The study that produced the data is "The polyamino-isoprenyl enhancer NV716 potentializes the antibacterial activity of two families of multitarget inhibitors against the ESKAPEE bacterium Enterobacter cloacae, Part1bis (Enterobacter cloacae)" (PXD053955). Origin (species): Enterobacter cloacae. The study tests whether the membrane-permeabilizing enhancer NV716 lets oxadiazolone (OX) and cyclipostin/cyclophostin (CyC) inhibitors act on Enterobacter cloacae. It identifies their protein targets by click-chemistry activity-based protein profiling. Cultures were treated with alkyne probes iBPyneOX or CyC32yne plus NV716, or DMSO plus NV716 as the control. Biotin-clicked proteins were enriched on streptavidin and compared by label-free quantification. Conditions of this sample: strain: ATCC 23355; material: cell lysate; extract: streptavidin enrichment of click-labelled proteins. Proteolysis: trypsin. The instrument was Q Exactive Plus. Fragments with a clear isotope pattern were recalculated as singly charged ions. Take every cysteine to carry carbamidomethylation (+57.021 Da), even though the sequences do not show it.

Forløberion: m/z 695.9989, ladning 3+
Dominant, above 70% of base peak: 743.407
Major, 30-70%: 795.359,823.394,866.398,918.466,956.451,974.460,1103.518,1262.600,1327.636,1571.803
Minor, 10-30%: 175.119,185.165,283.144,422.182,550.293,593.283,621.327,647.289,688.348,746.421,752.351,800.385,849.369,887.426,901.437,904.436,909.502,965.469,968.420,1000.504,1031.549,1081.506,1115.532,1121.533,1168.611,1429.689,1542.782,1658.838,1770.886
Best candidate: IAHDISSYSFVAMAK[+43.0058]SCR (0.90)
Modifications: carbamylation on K15
Backbone bonds with an ion: 9 of 17
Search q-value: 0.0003
Measured neutral mass: 2084.975 Da
Order not fixed by the main ion series: I1-I5, S6-Y8, M13-A14, S16-C17
Assigned peaks: {"y1": 175.119, "y3": 422.182, "b5": 550.293, "y4": 593.283, "y5-17": 647.289, "y6": 795.359, "y7-17": 849.369, "y7": 866.398, "b8": 887.426, "b17^2": 956.451, "y8": 965.469, "b9": 974.460, "b10-18": 1103.518, "b10": 1121.533}